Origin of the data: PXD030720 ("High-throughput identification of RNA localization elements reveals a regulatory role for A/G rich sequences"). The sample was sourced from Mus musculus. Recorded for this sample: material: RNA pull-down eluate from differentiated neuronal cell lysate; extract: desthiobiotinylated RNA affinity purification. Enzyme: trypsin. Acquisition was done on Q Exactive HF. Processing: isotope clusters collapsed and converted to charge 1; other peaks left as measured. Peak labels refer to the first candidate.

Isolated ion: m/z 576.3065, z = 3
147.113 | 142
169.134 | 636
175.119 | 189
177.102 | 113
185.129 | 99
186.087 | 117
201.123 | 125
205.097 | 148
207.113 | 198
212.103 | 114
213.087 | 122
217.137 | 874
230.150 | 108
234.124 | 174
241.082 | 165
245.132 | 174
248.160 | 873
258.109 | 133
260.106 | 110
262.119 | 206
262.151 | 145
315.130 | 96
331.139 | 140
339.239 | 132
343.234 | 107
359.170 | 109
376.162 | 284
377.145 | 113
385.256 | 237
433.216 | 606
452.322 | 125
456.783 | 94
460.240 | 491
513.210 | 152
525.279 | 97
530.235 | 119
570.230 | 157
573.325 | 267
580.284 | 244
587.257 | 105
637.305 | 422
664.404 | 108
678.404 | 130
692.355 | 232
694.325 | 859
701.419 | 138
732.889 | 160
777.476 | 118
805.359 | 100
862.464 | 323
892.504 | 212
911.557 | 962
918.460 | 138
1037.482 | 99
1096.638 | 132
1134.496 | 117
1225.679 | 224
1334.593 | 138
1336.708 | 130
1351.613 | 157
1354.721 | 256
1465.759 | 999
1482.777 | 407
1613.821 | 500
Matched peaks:
mz,ion
147.113,y1 +K
248.160,y2 +T
460.240,y4 +PD
573.325,y5 +L
701.419,y6 +K
911.557,y8 +PL
1096.638,y10 +GQ
1225.679,y11 +E
1354.721,y12 +E
1482.777,y13 +Q
1613.821,y14 +M
245.132,b2 +IM
230.150,y2-H2O
1336.708,y12-H2O
1465.759,y13-NH3
732.889,y13-H2O++
217.137,a2
186.087,GQ internal
213.087,PD internal
258.109,QE internal
260.106,MQ internal
315.130,EGQ internal
339.239,PLK internal
452.322,PLKL internal
664.404,PLKLPD internal
Putative IDs:
1. IMQEEGQPLKLPDTK [99%]
PTMs: none
Chemical formula: C75H127N19O25S
Mass error: +0.3 ppm
Matched intensity: 50%
Bond coverage: 11 of 14
Species: Mus musculus
Residues the ladder does not order: G6-Q7, P8-L9, P12-D13